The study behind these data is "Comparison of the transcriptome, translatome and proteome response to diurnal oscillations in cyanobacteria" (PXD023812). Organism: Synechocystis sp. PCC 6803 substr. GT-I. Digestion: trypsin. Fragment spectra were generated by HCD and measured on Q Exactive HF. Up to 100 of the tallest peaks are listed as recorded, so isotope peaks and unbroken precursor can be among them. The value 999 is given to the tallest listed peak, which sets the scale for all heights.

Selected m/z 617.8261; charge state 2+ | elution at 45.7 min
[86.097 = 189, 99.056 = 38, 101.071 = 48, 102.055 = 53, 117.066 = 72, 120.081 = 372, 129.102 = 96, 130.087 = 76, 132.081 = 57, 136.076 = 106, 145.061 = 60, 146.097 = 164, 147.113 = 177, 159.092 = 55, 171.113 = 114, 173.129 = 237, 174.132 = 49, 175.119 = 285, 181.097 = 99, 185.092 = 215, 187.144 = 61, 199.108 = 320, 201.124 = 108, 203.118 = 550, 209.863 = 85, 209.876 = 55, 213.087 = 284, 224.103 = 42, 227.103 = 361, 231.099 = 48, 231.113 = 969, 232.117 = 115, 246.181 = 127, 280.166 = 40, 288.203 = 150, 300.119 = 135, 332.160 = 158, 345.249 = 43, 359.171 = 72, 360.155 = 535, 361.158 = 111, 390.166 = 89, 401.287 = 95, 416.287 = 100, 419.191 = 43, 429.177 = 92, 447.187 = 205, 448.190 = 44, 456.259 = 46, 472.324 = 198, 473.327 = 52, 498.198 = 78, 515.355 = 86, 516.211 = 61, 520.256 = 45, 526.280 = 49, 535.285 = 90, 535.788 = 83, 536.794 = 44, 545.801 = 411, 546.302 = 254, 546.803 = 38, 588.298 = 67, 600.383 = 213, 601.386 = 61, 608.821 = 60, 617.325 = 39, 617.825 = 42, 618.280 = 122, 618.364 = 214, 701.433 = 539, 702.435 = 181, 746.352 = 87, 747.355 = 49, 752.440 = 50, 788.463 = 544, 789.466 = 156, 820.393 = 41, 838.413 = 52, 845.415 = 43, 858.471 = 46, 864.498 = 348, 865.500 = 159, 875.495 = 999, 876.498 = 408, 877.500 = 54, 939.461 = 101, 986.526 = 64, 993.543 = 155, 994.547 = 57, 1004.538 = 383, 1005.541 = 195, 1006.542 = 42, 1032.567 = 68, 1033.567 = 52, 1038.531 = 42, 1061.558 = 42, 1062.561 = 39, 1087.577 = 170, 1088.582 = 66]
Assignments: 175.119 (y(1)), 288.203 (y(2)), 401.287 (y(3)), 472.324 (y(4)), 600.383 (y(5)), 701.433 (y(6)), 788.463 (y(7)), 875.495 (y(8)), 1004.538 (y(9)), 1061.558 (y(10)), 231.113 (b(2)), 360.155 (b(3)), 447.187 (b(4)), 858.471 (y(8)-17), 986.526 (y(9)-18), 429.177 (b(4)-18), 516.211 (b(5)-18), 146.097 (a(1)), 203.118 (a(2)), 332.160 (a(3)), 419.191 (a(4)), 608.821 (parent-18(2+)), 617.825 (parent(2+)), 86.097 (imm(L/I)), 101.071 (imm(Q)), 102.055 (imm(E)), 120.081 (imm(F)), 232.117 (b(2) iso1), 361.158 (b(3) iso1), 448.190 (b(4) iso1), 473.327 (y(4) iso1), 601.386 (y(5) iso1), 702.435 (y(6) iso1), 789.466 (y(7) iso1), 876.498 (y(8) iso1), 877.500 (y(8) iso2), 1005.541 (y(9) iso1), 1006.542 (y(9) iso2), 1062.561 (y(10) iso1)
Candidate: (+26.02)-FGESSTQALIR
Conf.: probable
Calculated monoisotopic mass: 1233.6354 Da
Bond coverage: 10 of 10
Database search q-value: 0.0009
Measured neutral mass: 1233.638 Da
Order taken from the database: none